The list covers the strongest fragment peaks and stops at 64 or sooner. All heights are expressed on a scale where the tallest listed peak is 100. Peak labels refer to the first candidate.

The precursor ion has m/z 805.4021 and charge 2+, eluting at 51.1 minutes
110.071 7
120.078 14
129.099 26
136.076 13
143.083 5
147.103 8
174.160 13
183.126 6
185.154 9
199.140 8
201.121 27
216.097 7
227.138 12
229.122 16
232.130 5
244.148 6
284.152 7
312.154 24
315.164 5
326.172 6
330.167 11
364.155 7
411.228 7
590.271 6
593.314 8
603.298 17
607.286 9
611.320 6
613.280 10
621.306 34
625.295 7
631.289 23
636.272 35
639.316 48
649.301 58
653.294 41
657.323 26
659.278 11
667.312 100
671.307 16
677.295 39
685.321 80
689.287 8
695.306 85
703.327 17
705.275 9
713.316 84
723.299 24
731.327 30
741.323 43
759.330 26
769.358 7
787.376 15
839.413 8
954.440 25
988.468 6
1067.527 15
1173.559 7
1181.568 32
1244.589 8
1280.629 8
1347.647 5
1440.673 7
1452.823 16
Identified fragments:
y(7): 839.413
y(8) +D: 954.440
y(9) +I: 1067.527
y(10) +N: 1181.568
y(11) +V: 1280.629
b(2) +DL: 229.122
b(3) +T: 330.167
b(3)-H2O: 312.154
b(4)-H2O: 411.228
a(2): 201.121
F immonium: 120.078
Potential peptides:
1. DLTVNIDESFETVK - probable
Elemental formula: C70H112N16O27
Monoisotopic mass: 1608.7883 Da
Matched intensity: 14%
Bonds covered: 6 of 13
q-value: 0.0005
Neutral mass: 1608.790 Da
Order taken from the database: D1-L2, E8-K14

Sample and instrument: The protease used was trypsin.